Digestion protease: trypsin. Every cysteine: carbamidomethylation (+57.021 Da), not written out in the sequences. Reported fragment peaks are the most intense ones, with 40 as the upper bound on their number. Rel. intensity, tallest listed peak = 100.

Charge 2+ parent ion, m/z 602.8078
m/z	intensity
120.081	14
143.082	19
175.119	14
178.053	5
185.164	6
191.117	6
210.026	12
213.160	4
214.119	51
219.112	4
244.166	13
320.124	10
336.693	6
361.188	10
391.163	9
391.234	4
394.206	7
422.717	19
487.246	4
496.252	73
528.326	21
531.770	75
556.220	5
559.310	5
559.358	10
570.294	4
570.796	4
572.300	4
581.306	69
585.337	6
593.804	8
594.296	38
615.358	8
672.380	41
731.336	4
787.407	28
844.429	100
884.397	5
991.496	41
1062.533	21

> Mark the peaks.
y8 844.429 | y10^2+ 531.770 | y9^2+ 496.252 | b2 214.119 | y9 991.496 | y6 672.380 | parent-NH3^2+ 594.296 | y7 787.407 | y4 528.326 | y10 1062.533 | y8^2+ 422.717 | b1 143.082 | y1 175.119 | F immonium 120.081 | int FGD 320.124 | b3 361.188 | int AFGD 391.163 | y5 615.358 | parent-H2O^2+ 593.804 | y7^2+ 394.206 | int AF-CO 191.117 | y6^2+ 336.693 | b9-H2O 884.397 | y9-H2O^2+ 487.246 | int AF 219.112

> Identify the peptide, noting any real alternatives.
{"[Carbamyl]-VAFGDGSPQKR": "85%"}

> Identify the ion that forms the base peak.
The peak at m/z 844.429 is y8: the last 8 residues (GDGSPQKR), charge 1+.

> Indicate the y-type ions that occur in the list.
y1, y4, y5, y6, y7, y8, y9 and y10.

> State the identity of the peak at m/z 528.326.
m/z 528.326 corresponds to y4, i.e. the last 4 residues (PQKR), charge 1+.